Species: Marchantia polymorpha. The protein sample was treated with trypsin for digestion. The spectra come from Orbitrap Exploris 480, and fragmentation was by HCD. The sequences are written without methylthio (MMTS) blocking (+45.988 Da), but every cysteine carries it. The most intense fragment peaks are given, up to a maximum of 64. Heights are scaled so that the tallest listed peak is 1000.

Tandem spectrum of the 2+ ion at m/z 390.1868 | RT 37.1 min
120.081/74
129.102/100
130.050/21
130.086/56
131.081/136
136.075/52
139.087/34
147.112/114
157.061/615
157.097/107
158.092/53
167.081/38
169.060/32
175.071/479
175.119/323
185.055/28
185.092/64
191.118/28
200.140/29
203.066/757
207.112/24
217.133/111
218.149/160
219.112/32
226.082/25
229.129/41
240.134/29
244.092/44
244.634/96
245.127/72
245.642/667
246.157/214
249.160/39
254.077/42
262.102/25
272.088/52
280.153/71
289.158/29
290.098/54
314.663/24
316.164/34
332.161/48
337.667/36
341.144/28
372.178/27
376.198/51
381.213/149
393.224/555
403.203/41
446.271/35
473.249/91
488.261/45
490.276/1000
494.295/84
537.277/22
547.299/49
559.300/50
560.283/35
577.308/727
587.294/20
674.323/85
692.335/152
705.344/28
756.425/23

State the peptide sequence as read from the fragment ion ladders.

Since the precursor at m/z 390.1868 has charge 2+, its neutral mass is 778.359 Da.

y series read C-terminus first; origin at water plus a proton (19.018):
y1 175.119: +156.101 = R
y2 246.157: +71.038 = A
y3 393.224: +147.067 = F
y4 490.276: +97.052 = P
y5 577.308: +87.032 = S
y6 692.335: +115.027 = D
Step from the last y ion to MH+: 87.03 = S

b ladder, read from the N-terminal end, beginning with a proton (1.007):
b2 203.066: +202.059 = tentatively A + M, or D + S, order unknown
b3 290.098: +87.032 = S

The matched peptide is SDSPFAR, calculated mass 778.361 Da.

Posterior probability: 0.99
Peak annotations: 120.081 immonium F; 157.097 internal SP-CO; 158.092 y1-NH3+; 167.081 internal SP-H2O; 175.071 a2+; 175.119 y1+; 185.055 b2-H2O+; 185.092 internal SP; 191.118 internal FA-CO; 203.066 b2+; 217.133 internal PF-CO; 219.112 internal FA; 229.129 y2-NH3+; 245.127 internal PF; 245.642 y4++; 246.157 y2+; 262.102 a3+; 272.088 b3-H2O+; 280.153 y5-H2O++; 289.158 y5++; 290.098 b3+; 316.164 internal PFA; 332.161 internal SPF; 337.667 y6-H2O++; 376.198 y3-NH3+; 393.224 y3+; 473.249 y4-NH3+; 490.276 y4+; 559.300 y5-H2O+; 560.283 y5-NH3+; 577.308 y5+; 674.323 y6-H2O+; 692.335 y6+